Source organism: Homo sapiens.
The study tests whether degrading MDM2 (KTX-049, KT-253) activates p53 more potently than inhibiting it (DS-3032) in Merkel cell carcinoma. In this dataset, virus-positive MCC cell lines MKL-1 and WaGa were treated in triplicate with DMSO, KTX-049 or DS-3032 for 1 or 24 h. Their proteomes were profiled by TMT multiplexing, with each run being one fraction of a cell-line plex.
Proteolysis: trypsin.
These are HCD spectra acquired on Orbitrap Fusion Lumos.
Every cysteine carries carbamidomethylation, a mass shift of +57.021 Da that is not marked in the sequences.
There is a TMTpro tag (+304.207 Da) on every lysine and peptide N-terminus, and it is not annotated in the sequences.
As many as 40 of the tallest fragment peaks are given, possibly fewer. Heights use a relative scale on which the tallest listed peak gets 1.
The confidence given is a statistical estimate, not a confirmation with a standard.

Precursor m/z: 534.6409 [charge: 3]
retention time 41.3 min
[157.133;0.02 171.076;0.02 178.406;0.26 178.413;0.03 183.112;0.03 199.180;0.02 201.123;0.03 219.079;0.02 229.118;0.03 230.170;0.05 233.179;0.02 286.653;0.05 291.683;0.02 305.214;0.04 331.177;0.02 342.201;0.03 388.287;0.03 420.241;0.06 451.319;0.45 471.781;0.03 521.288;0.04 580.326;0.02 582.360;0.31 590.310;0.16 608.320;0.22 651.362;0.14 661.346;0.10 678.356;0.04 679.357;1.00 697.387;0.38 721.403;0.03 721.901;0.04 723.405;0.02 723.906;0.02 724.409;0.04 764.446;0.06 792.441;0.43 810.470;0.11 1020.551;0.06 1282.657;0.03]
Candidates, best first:
#1 DTSAILDMK (99%)
Modified residues: only the fixed ones | Formula: C57[13C]14H122N12[15N]4O22S | Precursor mass error: +1.1 ppm | Matched intensity: 82% | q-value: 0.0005 | Source protein: Diphthine methyltransferase (DPH7, Q9BTV6) | Location: 87-95 | Order not fixed by the main ion series: none
Interpreted peaks:
451.319	y1
582.360	y2
291.683	y2++
697.387	y3
810.470	y4
420.241	b1
521.288	b2
608.320	b3
679.357	b4
792.441	b5
1020.551	b7
590.310	b3-H2O
661.346	b4-H2O
580.326	a3
651.362	a4
764.446	a5
201.123	internal LD-CO
229.118	internal LD
342.201	internal ILD
305.214	tag ion